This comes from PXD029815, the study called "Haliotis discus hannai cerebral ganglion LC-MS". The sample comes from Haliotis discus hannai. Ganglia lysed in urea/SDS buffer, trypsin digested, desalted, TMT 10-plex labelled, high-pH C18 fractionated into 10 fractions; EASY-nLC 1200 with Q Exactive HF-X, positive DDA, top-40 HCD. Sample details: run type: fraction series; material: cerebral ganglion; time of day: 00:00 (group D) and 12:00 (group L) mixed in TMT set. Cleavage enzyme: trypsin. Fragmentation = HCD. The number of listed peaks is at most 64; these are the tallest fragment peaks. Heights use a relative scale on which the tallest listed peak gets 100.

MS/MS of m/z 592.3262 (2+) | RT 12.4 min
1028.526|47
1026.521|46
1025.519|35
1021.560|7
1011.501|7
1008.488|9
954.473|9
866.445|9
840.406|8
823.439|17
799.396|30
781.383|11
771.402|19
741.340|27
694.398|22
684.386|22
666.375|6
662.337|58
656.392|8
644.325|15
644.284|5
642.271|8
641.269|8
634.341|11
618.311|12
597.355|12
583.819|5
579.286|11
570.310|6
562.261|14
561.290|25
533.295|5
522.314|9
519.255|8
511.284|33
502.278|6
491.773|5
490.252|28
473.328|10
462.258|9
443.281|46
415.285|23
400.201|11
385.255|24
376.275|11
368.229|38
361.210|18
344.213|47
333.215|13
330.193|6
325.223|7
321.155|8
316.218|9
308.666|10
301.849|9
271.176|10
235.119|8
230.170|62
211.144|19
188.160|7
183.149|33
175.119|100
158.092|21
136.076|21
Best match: [TMT6plex]-MEATHPIR
Reliability: almost certain
Calculated mass: 1182.6382 Da | Bond coverage: 6 of 7 | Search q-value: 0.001 | Residues the ladder does not order: P6-I7
Matched peaks:
175.12 y(1)
230.17 whole tag
662.34 b(4)
368.23 y(3)-NH3
799.40 b(5)
490.25 b(2)
561.29 b(3)
385.26 y(3)
694.40 y(6)
158.09 y(1)-NH3
771.40 a(5)
361.21 b(1)
823.44 y(7)
644.33 b(4)-H2O
333.22 a(1)
400.20 b(5)^2
781.38 b(5)-H2O
634.34 a(4)
271.18 y(2)-NH3
522.31 y(4)
462.26 a(2)
533.30 a(3)